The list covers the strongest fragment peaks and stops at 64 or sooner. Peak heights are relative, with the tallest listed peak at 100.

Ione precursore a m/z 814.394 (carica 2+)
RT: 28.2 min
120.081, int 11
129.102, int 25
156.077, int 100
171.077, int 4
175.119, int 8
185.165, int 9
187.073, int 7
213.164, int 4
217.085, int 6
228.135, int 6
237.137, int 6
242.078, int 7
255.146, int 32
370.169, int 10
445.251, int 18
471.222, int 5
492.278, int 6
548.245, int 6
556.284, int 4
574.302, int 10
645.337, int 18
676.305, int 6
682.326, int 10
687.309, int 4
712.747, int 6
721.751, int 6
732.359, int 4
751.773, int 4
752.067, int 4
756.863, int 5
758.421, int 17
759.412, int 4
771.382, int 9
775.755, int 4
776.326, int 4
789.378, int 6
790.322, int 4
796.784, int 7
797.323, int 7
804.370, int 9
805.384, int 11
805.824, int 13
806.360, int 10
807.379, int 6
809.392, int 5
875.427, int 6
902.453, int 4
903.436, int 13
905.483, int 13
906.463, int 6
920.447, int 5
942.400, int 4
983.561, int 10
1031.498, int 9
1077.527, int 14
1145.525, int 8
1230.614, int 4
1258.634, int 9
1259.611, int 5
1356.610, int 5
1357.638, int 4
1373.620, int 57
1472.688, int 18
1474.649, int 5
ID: DRFEQQVQNLDVH (confidence 99%)
Modifications: none | Explained intensity: 48% | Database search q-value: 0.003 | Protein's organism: Homo sapiens | Stretches of unproven order: D1-E4
Peak labels:
| m/z | ion |
|---|---|
| 120.081 | imm F |
| 156.077 | y1 |
| 228.135 | QV internal |
| 237.137 | y2-H2O |
| 255.146 | y2 |
| 370.169 | y3 |
| 471.222 | QNLD internal |
| 548.245 | b4 |
| 676.305 | b5 |
| 804.370 | b6 |
| 805.384 | precursor-H2O(2+) |
| 903.436 | b7 |
| 1031.498 | b8 |
| 1145.525 | b9 |
| 1258.634 | b10 |
| 1356.610 | b11-NH3 |
| 1373.620 | b11 |
| 1472.688 | b12 |

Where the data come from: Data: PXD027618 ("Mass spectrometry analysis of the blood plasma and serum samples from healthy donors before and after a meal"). This one is from Homo sapiens. Conditions of this sample: material: blood serum; clinical group: healthy; extract: endogenous peptides (below 10 kDa ultrafiltrate, C18 desalted). The samples were not digested with a protease. Instrument used: Q Exactive HF.